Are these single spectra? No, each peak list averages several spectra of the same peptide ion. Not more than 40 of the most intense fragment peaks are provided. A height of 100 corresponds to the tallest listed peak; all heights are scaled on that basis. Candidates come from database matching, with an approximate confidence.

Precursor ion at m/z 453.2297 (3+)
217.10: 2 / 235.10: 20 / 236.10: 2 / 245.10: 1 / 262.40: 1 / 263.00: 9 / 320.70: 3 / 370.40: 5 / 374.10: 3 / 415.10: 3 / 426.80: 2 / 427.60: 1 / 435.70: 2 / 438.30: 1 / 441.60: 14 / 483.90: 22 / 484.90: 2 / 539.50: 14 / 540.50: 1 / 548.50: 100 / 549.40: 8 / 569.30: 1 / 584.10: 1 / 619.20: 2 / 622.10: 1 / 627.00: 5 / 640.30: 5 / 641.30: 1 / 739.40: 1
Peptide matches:
1. DFENLVAAVHDK (0.99)
Protein: Amino acid transporter heavy chain SLC3A1 (Slc3a1, Q64319); Residues: 189-200; Taxon: Rattus norvegicus
Labelled peaks: a2 = 235.10; b2 = 263.00; y6^2+ = 320.70; y7^2+ = 370.40; b3-H2O = 374.10; y11^3+ = 415.10; y8^2+ = 426.80; y9^2+ = 483.90; y10^2+ = 548.50; b5 = 619.20; y6 = 640.30; y6 isotope = 641.30; y7 = 739.40

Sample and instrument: Organism(s): Rattus norvegicus. The experiment used CID for fragmentation. Fragment tolerance: 0.5 m/z.